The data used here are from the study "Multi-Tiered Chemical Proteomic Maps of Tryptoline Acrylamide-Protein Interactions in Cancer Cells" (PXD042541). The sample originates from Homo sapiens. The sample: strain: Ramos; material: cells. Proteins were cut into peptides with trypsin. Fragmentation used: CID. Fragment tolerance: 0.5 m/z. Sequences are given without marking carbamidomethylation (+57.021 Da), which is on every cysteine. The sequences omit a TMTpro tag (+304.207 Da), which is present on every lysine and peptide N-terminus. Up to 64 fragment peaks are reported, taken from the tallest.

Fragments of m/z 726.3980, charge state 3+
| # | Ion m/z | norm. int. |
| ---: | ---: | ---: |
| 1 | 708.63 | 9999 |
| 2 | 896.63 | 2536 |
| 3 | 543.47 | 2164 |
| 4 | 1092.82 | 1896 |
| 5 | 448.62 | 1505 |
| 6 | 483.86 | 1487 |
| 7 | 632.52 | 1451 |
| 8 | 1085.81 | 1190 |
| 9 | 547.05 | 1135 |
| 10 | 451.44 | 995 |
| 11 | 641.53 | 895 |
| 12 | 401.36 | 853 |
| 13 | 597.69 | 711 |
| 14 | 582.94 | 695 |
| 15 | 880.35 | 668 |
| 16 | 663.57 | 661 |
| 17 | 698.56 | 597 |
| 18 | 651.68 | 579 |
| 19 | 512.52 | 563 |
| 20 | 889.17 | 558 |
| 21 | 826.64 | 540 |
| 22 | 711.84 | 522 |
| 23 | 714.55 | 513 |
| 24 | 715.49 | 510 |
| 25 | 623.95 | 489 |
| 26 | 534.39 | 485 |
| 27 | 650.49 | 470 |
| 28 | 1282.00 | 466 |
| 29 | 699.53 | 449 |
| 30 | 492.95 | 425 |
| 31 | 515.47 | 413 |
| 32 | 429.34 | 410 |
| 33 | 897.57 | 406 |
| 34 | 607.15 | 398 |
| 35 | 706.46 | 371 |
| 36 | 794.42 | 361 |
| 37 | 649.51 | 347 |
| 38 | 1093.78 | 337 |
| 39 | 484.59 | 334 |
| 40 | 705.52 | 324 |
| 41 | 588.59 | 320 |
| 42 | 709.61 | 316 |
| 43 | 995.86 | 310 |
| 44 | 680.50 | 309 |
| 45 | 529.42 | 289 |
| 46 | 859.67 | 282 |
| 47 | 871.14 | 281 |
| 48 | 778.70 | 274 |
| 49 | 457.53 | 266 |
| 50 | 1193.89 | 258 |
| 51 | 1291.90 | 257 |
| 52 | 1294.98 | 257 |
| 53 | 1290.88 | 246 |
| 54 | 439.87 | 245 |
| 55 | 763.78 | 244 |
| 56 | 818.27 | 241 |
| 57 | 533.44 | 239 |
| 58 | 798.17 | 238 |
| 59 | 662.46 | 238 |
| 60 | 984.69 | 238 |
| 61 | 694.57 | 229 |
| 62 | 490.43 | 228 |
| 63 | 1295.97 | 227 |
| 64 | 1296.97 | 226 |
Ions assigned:
401.36: y3+ +PER
698.56: y6+ +PSL
896.63: y8+ +PT
1092.82: y10+ +PV
547.05: y10++
1193.89: y11+ +T
663.57: b4+
826.64: b5+ +Y
984.69: b7+ +SA
1085.81: b8+ +T
543.47: b8++
1282.00: b10+ +PV
641.53: b10++
889.17: b15++
680.50: y6-H2O+
632.52: b10-H2O++
897.57: y8+ isotope
1093.78: y10+ isotope
Peptide candidates:
  STAVYSATPVPTPSLPER	secure, 99%
Mods: only the fixed ones
Mass error: +1.0 ppm
Explained intensity: 36%
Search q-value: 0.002
Precursor neutral mass: 2176.172 Da
Cleavage: one end was not made by the enzyme
Stretches of unproven order: S1-V4, S6-A7, P9-V10, P11-T12, P13-L15, P16-R18